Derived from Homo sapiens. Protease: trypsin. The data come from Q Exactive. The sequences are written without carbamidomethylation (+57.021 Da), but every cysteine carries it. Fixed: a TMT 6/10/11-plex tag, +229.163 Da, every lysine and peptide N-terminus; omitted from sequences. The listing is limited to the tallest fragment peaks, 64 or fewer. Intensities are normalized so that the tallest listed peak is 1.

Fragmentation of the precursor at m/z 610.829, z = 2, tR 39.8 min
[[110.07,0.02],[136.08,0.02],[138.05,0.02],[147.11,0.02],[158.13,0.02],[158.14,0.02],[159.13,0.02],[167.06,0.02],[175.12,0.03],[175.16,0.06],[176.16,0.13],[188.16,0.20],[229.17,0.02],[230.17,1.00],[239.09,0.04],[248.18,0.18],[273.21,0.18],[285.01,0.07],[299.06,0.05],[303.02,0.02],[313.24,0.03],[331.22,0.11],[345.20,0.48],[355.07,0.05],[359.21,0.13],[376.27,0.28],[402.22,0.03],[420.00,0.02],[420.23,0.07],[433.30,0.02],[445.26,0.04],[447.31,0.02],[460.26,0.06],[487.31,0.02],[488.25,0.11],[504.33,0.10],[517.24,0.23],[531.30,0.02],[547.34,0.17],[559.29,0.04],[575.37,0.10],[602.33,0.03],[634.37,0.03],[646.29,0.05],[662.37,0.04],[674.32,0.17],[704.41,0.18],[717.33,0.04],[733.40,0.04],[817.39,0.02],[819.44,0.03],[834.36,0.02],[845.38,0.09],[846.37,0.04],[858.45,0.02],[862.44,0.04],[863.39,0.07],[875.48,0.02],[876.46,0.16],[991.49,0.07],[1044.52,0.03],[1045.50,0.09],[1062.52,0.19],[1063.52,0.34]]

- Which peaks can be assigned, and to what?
  m/z 376.27: y1 +K
m/z 547.34: y3 +GN
m/z 662.37: y4 +D
m/z 733.40: y5 +A
m/z 862.44: y6 +E
m/z 359.21: b1 +E
m/z 488.25: b2 +E
m/z 559.29: b3 +A
m/z 674.32: b4 +D
m/z 845.38: b6 +GN
m/z 331.22: a1
m/z 460.26: a2
m/z 531.30: a3
m/z 817.39: a6
m/z 230.17: tag ion

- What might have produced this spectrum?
  1. EEADGNK, probability 0.99